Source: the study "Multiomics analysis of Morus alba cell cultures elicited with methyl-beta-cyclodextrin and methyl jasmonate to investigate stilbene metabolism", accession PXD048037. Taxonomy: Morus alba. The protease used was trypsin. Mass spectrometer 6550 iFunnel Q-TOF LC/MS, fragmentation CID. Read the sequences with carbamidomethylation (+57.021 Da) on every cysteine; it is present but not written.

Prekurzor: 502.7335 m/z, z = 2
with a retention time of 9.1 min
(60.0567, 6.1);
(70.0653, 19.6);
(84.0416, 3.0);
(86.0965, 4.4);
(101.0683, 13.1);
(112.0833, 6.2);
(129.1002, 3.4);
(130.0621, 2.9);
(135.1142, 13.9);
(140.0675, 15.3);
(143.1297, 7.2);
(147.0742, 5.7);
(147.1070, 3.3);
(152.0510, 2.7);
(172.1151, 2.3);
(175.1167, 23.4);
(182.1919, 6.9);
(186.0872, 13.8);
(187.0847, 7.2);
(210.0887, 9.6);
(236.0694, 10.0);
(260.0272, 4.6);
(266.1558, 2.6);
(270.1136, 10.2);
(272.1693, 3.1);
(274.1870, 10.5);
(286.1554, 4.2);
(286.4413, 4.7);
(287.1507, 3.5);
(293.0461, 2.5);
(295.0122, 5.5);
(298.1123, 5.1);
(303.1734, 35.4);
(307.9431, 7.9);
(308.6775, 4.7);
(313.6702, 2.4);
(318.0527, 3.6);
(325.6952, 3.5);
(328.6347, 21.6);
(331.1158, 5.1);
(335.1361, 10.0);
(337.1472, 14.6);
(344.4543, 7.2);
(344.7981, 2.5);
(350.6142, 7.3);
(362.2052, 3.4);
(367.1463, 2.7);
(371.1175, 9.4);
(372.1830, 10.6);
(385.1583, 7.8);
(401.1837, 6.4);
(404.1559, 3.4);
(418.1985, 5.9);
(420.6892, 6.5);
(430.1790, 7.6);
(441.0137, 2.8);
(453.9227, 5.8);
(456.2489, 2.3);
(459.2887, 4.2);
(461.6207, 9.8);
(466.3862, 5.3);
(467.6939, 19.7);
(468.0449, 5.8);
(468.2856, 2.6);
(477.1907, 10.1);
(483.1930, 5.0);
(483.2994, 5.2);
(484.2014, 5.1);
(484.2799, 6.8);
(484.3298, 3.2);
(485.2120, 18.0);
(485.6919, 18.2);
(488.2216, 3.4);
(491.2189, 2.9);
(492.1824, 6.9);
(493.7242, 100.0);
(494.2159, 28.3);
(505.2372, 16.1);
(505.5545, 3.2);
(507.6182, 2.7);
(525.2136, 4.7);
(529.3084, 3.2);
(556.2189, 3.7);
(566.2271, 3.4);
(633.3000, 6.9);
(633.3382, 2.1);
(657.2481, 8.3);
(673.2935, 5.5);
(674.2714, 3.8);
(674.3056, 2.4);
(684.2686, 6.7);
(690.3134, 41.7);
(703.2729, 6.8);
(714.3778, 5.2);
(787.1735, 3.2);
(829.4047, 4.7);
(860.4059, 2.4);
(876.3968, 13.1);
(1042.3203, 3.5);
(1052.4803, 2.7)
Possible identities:
  QWGQSDQR, probability 99%
Mods: none | Elemental formula: C41H61N15O15 | Share of listed intensity explained: 37% | Bonds covered: 7 of 7 | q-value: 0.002 | Protein match: MORF/ORRM1/DAG-like MORF domain-containing protein (L484_003751, W9ST80) | Residues: 349-356 | Residues the ladder does not order: none
Fragment matches:
493.7242: parent-H2O(2+)
690.3134: y(6)
303.1734: y(2)
494.2159: parent-NH3(2+)
175.1167: y(1)
505.2372: y(4)
337.1472: y(6)-NH3(2+)
876.3968: y(7)
633.3000: y(5)
684.2686: b(6)-H2O
401.1837: y(3)-NH3
418.1985: y(3)
673.2935: y(6)-NH3
483.1930: b(4)-NH3
286.1554: y(2)-NH3
287.1507: a(2)